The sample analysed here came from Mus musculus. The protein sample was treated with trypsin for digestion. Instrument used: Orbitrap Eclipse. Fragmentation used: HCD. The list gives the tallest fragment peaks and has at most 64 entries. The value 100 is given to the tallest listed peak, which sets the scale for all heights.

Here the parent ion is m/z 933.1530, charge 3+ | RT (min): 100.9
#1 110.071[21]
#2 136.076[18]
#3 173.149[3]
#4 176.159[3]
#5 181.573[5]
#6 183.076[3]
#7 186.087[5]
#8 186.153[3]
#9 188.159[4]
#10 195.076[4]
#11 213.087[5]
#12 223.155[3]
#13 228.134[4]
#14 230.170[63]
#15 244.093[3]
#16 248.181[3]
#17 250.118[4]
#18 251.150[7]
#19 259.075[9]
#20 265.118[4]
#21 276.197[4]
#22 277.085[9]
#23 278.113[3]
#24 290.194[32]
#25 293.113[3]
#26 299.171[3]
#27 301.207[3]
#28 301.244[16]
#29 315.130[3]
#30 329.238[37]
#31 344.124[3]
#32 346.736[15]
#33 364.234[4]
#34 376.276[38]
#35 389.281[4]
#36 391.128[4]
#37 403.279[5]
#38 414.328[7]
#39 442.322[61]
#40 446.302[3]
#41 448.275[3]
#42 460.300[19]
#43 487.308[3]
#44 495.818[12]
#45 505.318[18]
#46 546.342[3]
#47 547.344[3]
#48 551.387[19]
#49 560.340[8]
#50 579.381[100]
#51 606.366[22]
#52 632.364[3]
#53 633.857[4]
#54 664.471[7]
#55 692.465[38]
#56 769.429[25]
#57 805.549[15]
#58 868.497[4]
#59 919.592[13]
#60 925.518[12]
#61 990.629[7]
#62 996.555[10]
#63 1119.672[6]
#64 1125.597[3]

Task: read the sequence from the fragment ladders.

The neutral mass calculated from the precursor m/z 933.1530 and charge 3+ is 2796.437 Da.

y-ion series, C-terminus onward, starting at 19.018 (water plus a proton):
y1 376.276: +357.258 = K(+229.16)
y2 505.318: +129.042 = E
y3 606.366: +101.048 = T
y4 769.429: +163.063 = Y
y5 868.497: +99.068 = V
y6 925.518: +57.021 = G
y7 996.555: +71.037 = A
y8 1125.597: +129.042 = E
Going from the last y ion to the whole peptide (MH+): 1671.85 = a stretch that the mass alone does not identify

b ladder as read from the N-terminus, with a proton (1.007) as the base:
b1 329.238: +328.231 = V with the terminal +229.16
b2 442.322: +113.084 = L/I
b3 579.381: +137.059 = H
b4 692.465: +113.084 = L/I
b5 805.549: +113.084 = L/I
b6 919.592: +114.043 = N
b7 990.629: +71.037 = A
b8 1119.672: +129.043 = E

Given the precursor mass, the b ion at 1119.672 and the y ion at 1125.597 break bonds that are 553.18 apart: a stretch that the mass alone does not identify

Sequence with mass gaps: (tmt)-VLHLLNAE(553.18 Da)EAGVYTEK(tmt). Mass does not tell L from I, so L stands for either.

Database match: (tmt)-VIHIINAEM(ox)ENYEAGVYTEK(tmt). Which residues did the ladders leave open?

The gap of 553.18 is M(ox)ENY, calculated 553.184.
Peptide mass: 2796.441 Da (calculated).

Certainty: secure, 99%
Annotation:
m/z 376.276: y1
m/z 505.318: y2
m/z 606.366: y3
m/z 769.429: y4
m/z 868.497: y5
m/z 925.518: y6
m/z 996.555: y7
m/z 1125.597: y8
m/z 329.238: b1
m/z 442.322: b2
m/z 579.381: b3
m/z 290.194: b3^2
m/z 692.465: b4
m/z 346.736: b4^2
m/z 805.549: b5
m/z 403.279: b5^2
m/z 919.592: b6
m/z 460.300: b6^2
m/z 990.629: b7
m/z 495.818: b7^2
m/z 1119.672: b8
m/z 560.340: b8^2
m/z 633.857: b9^2
m/z 487.308: y2-H2O
m/z 301.244: a1
m/z 414.328: a2
m/z 551.387: a3
m/z 664.471: a4
m/z 186.087: NA internal
m/z 223.155: IH-CO internal
m/z 228.134: IN internal
m/z 244.093: EN internal
m/z 250.118: NY-CO internal
m/z 251.150: IH internal
m/z 259.075: EM(ox)-H2O internal
m/z 265.118: YT internal
m/z 277.085: EM(ox) internal
m/z 278.113: NY internal
m/z 293.113: YE internal
m/z 299.171: INA internal
m/z 315.130: NAE internal
m/z 364.234: IHI internal
m/z 391.128: M(ox)EN internal
m/z 110.071: H immonium
m/z 136.076: Y immonium
m/z 230.170: whole tag